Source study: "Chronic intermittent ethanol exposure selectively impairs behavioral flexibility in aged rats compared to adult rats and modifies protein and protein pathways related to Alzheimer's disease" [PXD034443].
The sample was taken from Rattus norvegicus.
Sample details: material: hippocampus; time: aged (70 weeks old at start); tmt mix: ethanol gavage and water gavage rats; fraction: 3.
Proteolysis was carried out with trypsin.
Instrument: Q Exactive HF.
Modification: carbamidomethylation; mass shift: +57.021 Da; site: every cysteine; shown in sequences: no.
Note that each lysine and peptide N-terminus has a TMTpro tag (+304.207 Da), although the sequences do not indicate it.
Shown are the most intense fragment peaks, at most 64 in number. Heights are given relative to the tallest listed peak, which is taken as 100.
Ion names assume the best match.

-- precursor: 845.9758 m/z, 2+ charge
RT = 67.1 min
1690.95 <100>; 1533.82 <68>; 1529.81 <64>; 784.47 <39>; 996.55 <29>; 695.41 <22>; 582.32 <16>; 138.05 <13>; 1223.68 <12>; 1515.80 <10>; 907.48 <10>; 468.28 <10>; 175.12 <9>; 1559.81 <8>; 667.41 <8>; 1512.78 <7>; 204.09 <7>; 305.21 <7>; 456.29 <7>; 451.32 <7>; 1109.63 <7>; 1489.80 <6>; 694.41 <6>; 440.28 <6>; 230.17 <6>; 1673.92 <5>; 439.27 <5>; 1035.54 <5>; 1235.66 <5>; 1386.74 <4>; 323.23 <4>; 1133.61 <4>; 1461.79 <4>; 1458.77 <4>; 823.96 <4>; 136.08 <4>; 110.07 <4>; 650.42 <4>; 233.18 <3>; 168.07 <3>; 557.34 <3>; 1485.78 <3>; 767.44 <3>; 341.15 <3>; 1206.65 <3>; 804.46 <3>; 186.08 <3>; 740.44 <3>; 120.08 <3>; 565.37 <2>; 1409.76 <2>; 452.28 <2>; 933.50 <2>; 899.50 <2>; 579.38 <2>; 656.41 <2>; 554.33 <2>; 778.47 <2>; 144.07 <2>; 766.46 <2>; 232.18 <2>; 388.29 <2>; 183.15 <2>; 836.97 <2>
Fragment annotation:
y1 +R: 175.12
y4 +PLA: 456.29
y5 +T: 557.34
y6 +V: 656.41
y7 +Q: 784.47
y8 +N[Deamidated]: 899.50
y9 +P: 996.55
y10 +L: 1109.63
y11 +N: 1223.68
b1 +Y: 468.28
b2 +N: 582.32
b3 +L: 695.41
b5 +PN[Deamidated]: 907.48
b6 +Q: 1035.54
b8 +VT: 1235.66
y4-NH3: 439.27
y7-H2O: 766.46
y7-NH3: 767.44
y11-NH3: 1206.65
a1: 440.28
a2: 554.33
a3: 667.41
precursor-H2O++: 836.97
precursor: 1690.95
int PN[Deamidated]Q: 341.15
immonium Y: 136.08
cleaved tag: 305.21
Putative IDs:
1. YNLPN[Deamidated]QVTPLAR, 99%
Modified residues: deamidation on N5; Chemical formula: C70[13C]7H124N18[15N]2O22; Error: -0.2 ppm; Explained intensity: 53%; Bond coverage: 9 of 11; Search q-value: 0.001; Protein match: Protein bassoon (Bsn, O88778); Measured neutral mass: 1689.937 Da